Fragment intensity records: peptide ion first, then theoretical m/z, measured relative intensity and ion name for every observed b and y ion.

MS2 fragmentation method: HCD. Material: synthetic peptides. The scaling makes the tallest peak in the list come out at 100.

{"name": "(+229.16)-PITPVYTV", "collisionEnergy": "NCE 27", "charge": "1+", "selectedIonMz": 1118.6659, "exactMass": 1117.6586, "mass": [382.197, 440.307, 541.355, 578.318, 638.407, 679.366, 737.476, 900.539, 1001.587], "height": [1, 37, 100, 8, 2, 6, 36, 35, 20], "ann": ["y3", "b2", "b3", "y5", "b4", "y6", "b5", "b6", "b7"]}

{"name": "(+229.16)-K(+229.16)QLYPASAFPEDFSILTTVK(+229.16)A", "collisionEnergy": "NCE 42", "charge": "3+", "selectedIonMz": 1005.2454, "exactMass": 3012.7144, "mass": [294.218, 358.247, 414.789, 447.313, 496.321, 544.847, 546.381, 580.366, 587.428, 623.882, 647.429, 659.400, 715.487, 732.934, 748.477, 828.571, 861.561, 991.634, 1061.677, 1159.724, 1246.756, 1317.793, 1549.867], "height": [8, 28, 68, 53, 100, 18, 30, 58, 37, 69, 28, 38, 39, 12, 39, 48, 34, 52, 6, 6, 10, 9, 4], "ann": ["b1^2", "b2^2", "b3^2", "y2", "b4^2", "b5^2", "y3", "b6^2", "b1", "b7^2", "y4", "b8^2", "b2", "b9^2", "y5", "b3", "y6", "b4", "y8", "b6", "b7", "b8", "y12"]}

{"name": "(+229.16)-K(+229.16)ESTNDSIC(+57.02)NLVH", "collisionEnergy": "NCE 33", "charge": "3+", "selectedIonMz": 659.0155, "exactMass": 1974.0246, "mass": [156.077, 255.145, 358.739, 368.229, 402.255, 452.779, 509.800, 567.314, 587.428, 610.830, 667.372, 747.387, 804.409, 860.951, 910.485, 1133.620, 1220.652, 1333.736], "height": [100, 15, 3, 1, 1, 1, 3, 27, 1, 28, 19, 15, 30, 8, 2, 1, 1, 1], "ann": ["y1", "y2", "b2^2", "y3", "b3^2", "b4^2", "b5^2", "b6^2", "b1", "b7^2", "b8^2", "b9^2", "b10^2", "b11^2", "b12^2", "b6", "b7", "b8"]}

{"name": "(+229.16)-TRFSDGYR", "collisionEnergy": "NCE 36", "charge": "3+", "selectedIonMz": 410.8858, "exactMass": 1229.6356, "mass": [175.119, 244.163, 317.697, 331.218, 338.182, 361.213, 395.204, 418.727, 447.238, 510.231, 528.769, 597.263, 744.331, 893.468], "height": [47, 11, 4, 16, 8, 5, 100, 56, 24, 30, 14, 44, 29, 4], "ann": ["y1", "b2^2", "b3^2", "b1", "y2", "b4^2", "y3", "b5^2", "b6^2", "y4", "b7^2", "y5", "y6", "b6"]}

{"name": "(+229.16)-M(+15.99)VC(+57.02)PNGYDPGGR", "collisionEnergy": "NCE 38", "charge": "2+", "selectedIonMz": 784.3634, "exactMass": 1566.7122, "mass": [175.119, 377.206, 386.215, 476.274, 636.305, 721.326, 932.422, 1092.453, 1182.512], "height": [3, 3, 100, 1, 3, 1, 3, 1, 2], "ann": ["y1", "b1", "y4", "b2", "b3", "y7", "y9", "y10", "b8"]}

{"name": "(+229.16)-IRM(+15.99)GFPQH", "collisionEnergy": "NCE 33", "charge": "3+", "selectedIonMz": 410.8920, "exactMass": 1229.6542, "mass": [156.077, 250.181, 284.135, 343.254, 352.210, 381.188, 425.744, 474.270, 538.300, 585.278, 850.481], "height": [100, 4, 2, 3, 6, 11, 25, 7, 18, 2, 2], "ann": ["y1", "b2^2", "y2", "b1", "b4^2", "y3", "b5^2", "b6^2", "b7^2", "y5", "b5"]}

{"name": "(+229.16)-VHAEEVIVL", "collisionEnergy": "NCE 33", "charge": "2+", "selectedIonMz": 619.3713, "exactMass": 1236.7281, "mass": [231.170, 333.692, 398.214, 447.748, 466.298, 504.290, 537.335, 666.377, 795.420, 894.488, 1007.572], "height": [9, 9, 100, 96, 3, 10, 3, 3, 13, 19, 7], "ann": ["y2", "b4^2", "b5^2", "b6^2", "b2", "b7^2", "b3", "b4", "b5", "b6", "b7"]}

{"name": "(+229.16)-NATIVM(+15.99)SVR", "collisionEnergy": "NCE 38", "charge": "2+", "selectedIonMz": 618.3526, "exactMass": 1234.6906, "mass": [175.119, 274.187, 344.213, 361.219, 415.250, 516.298, 629.382, 728.450], "height": [100, 14, 43, 14, 29, 57, 100, 57], "ann": ["y1", "y2", "b1", "y3", "b2", "b3", "b4", "b5"]}

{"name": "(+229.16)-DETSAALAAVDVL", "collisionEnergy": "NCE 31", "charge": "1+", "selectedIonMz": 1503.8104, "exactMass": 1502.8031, "mass": [345.197, 474.240, 575.287, 662.319, 733.357, 804.394, 917.478, 988.515, 1059.552, 1158.620, 1273.647, 1372.716], "height": [10, 14, 11, 21, 48, 100, 88, 85, 75, 28, 53, 13], "ann": ["b1", "b2", "b3", "b4", "b5", "b6", "b7", "b8", "b9", "b10", "b11", "b12"]}

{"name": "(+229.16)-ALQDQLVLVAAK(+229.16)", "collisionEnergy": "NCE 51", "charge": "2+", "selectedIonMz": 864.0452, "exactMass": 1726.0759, "mass": [301.207, 376.276, 414.291, 415.289, 447.313, 518.350, 542.350, 617.418, 657.377, 730.502, 785.435, 898.520, 997.588], "height": [100, 18, 41, 8, 11, 12, 23, 4, 78, 2, 36, 12, 4], "ann": ["b1", "y1", "b2", "y6^2", "y2", "y3", "b3", "y4", "b4", "y5", "b5", "b6", "b7"]}

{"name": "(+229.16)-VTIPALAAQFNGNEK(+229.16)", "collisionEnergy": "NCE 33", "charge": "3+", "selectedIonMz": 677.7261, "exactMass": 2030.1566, "mass": [329.239, 376.276, 430.286, 505.318, 543.370, 568.799, 619.361, 676.383, 711.460, 790.426, 824.544, 895.581, 937.494, 966.619, 1065.553, 1094.677, 1136.590, 1207.627], "height": [5, 34, 9, 18, 45, 2, 15, 40, 100, 53, 39, 30, 39, 23, 10, 9, 5, 3], "ann": ["b1", "y1", "b2", "y2", "b3", "y8^2", "y3", "y4", "b5", "y5", "b6", "b7", "y6", "b8", "y7", "b9", "y8", "y9"]}